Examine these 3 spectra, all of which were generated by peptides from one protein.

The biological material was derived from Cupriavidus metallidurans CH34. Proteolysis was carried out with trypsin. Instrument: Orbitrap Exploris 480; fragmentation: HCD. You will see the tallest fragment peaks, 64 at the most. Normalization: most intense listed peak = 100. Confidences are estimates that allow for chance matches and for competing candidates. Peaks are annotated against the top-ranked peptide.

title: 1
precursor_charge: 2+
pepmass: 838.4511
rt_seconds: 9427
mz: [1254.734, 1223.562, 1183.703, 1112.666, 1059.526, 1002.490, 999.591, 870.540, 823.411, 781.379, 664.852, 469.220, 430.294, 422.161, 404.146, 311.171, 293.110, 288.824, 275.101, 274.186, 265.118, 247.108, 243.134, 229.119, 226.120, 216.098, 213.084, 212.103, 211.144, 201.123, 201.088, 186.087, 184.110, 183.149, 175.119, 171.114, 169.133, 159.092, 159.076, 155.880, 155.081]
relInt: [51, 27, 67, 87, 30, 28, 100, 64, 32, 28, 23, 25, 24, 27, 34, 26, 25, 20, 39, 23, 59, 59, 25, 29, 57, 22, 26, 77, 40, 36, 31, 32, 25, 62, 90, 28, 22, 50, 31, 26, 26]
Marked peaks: 175.119 (y1+ +R), 274.186 (y2+ +V), 870.540 (y7+), 999.591 (y8+ +E), 1112.666 (y9+ +L), 1183.703 (y10+ +A), 1254.734 (y11+ +A), 293.110 (b2+ +EY), 422.161 (b3+ +E), 275.101 (b2-H2O+), 404.146 (b3-H2O+), 265.118 (a2+), 201.088 (internal EA), 243.134 (internal LE)
Peptide: EYEAALEQLLEIVR - very strong

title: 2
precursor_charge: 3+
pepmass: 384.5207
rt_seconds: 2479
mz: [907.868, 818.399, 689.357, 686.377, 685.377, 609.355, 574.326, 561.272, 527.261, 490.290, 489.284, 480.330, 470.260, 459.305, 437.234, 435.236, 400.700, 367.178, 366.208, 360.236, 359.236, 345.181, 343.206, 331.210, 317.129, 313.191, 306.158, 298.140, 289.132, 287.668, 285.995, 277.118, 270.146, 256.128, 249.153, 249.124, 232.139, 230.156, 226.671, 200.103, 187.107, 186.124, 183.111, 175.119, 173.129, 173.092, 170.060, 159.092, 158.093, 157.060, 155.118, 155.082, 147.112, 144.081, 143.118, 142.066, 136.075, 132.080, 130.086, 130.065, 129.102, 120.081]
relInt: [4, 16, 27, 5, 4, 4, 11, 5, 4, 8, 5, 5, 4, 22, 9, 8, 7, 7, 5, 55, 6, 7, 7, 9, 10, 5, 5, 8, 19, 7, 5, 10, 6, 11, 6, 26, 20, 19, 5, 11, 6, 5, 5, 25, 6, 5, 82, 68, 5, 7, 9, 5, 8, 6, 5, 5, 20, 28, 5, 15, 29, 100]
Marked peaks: 147.112 (y1+ +K), 360.236 (y3+ +GR), 459.305 (y4+ +V), 230.156 (y4++), 574.326 (y5+ +D), 287.668 (y5++), 689.357 (y6+ +D), 345.181 (y6++), 818.399 (y7+ +E), 129.102 (y1-H2O+), 130.086 (y1-NH3+), 343.206 (y3-NH3+), 400.700 (y7-H2O++), 306.158 (a2+), 249.124 (internal FE-CO), 277.118 (internal FE), 120.081 (imm. F), 159.092 (imm. W)
Peptide: WFEDDVGRK - very strong

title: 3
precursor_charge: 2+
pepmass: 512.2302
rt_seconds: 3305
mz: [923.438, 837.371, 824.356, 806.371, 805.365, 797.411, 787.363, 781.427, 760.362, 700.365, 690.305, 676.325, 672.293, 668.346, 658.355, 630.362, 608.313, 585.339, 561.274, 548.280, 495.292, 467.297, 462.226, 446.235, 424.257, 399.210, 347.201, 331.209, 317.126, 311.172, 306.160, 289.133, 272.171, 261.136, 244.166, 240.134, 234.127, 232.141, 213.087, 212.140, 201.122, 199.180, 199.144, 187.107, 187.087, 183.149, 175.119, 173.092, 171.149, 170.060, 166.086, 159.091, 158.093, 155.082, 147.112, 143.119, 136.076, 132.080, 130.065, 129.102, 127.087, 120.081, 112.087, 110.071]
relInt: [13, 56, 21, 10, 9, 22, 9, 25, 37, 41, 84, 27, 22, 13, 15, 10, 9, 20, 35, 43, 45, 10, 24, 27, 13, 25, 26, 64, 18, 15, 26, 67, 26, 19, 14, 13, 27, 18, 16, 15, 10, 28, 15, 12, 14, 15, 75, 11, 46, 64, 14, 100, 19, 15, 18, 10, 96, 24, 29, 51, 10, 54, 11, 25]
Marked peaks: 175.119 (y1+ +R), 232.141 (y2+ +G), 331.209 (y3+ +V), 446.235 (y4+ +D), 690.305 (y6+ +ED), 837.371 (y7+ +F), 158.093 (y1-NH3+), 672.293 (y6-H2O+), 306.160 (a2+), 112.087 (imm. R-NH3), 120.081 (imm. F), 159.091 (imm. W)
Peptide: WFEDDVGR - very strong

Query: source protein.
Thioredoxin (Rmet_2636, Q1LK13).

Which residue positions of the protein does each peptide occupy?
EYEAALEQLLEIVR (228-241), WFEDDVGR (245-252), WFEDDVGRK (245-253).

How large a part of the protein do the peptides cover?
They cover 8% of the protein, 23 of its 280 residues.